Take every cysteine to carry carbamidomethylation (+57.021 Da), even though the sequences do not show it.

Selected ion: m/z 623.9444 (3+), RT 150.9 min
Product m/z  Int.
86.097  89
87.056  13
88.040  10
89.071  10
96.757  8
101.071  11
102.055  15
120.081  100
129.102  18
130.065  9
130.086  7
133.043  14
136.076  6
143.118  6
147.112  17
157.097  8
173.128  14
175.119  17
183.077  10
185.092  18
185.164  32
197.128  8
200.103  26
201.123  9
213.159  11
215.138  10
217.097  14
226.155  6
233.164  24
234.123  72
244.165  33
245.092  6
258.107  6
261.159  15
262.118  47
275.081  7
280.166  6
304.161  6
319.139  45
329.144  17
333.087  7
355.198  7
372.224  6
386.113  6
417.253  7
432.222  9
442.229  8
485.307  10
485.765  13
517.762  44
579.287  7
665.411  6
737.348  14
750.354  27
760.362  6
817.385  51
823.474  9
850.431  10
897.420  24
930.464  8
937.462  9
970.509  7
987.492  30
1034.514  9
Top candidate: AQEICNQEFGNFQER
Est. probability: 0.99
Mods: only the fixed ones | Error: +0.1 ppm | Intensity explained: 35% | Cleavages seen: 9 of 14 | Protein: Protein FAM136A (TRIADDRAFT_58554, B3S309) | Position in protein: 135-149 | Measured neutral mass: 1868.811 Da
Labelled peaks:
imm(L/I)	86.097
imm(N)	87.056
imm(Q)	101.071
imm(E)	102.055
imm(F)	120.081
imm(C(cam))	133.043
y1	175.119
b2-NH3	183.077
b2	200.103
y2	304.161
b3	329.144
y3	432.222
b4	442.229
y4	579.287
y6	750.354
y7	897.420
Likely interfering peptide: NFGIGCDIQPK (2+, m/z 624.81): y1 147.112, y2 244.165, b2 262.118, b3 319.139, y3 372.224, y4 485.307, y6 760.362, y7 817.385, y8 930.464, y9 987.492

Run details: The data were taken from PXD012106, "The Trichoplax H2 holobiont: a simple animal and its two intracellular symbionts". Sample origin: Trichoplax sp. H2. Sample conditions: material: whole animals. The protease here was trypsin. The instrument was Q Exactive, and the fragmentation method was HCD.